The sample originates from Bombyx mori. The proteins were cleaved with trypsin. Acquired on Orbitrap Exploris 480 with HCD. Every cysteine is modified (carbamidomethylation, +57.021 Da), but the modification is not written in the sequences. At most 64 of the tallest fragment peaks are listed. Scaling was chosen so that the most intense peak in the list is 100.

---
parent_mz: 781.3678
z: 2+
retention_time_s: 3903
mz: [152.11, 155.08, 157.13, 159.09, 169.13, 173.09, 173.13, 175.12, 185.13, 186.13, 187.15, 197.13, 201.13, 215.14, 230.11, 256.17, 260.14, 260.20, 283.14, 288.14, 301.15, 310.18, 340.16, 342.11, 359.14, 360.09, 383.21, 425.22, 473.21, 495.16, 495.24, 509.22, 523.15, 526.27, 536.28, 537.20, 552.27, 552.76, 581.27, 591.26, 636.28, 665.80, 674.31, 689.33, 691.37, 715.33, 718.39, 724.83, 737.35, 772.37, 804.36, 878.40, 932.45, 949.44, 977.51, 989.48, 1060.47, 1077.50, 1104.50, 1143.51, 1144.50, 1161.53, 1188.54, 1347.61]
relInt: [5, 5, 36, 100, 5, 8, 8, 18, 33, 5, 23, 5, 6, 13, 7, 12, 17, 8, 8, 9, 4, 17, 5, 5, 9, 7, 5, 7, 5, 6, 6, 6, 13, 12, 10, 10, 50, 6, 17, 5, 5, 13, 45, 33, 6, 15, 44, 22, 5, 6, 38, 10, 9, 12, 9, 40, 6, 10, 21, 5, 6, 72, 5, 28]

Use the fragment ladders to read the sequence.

Neutral mass 1560.721 Da (precursor m/z 781.3678, 2+).

Series: y; read from: C-terminus; start: water plus a proton (19.018):
y1 175.12: +156.10 = R
y3 425.22: +250.10 = perhaps S + Y (order unknown)
y4 526.27: +101.05 = T
y5 689.33: +163.06 = Y
y6 804.36: +115.03 = D
y7 932.45: +128.09 = K
y8 989.48: +57.03 = G
y9 1104.50: +115.02 = D
y10 1161.53: +57.03 = G
y11 1347.61: +186.08 = W
From the last y ion to the intact peptide (MH+): 214.12 = perhaps L/I + T (order unknown)

So far the sequence reads <214.12>WGDGKDYT<250.10>R, with masses in place of the unread parts.

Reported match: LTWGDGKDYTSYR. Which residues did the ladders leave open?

LT weighs 214.132, for the gap of 214.12.
SY weighs 250.095, for the gap of 250.10.
Total: 1560.721 Da calculated, 1560.721 Da from the precursor.

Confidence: fairly confident, 90%
Peak identities: immonium W = 159.09 | y10 = 1161.53 | y11^2 = 674.31 | y8 = 989.48 | y6 = 804.36 | y5 = 689.33 | y11 = 1347.61 | a2 = 187.15 | y12^2 = 724.83 | y9 = 1104.50 | y1 = 175.12 | y10^2 = 581.27 | TW-CO internal = 260.14 | y11-NH3^2 = 665.80 | b2 = 215.14 | y4 = 526.27 | y7 = 932.45 | WGD internal = 359.14 | TW internal = 288.14 | y3 = 425.22 | y8^2 = 495.24 | y9^2 = 552.76 | precursor-H2O^2 = 772.37 | y10-NH3 = 1144.50 | GK internal = 186.13 | y10-H2O = 1143.51 | b2-H2O = 197.13 | b3-H2O = 383.21 | DGK internal = 301.15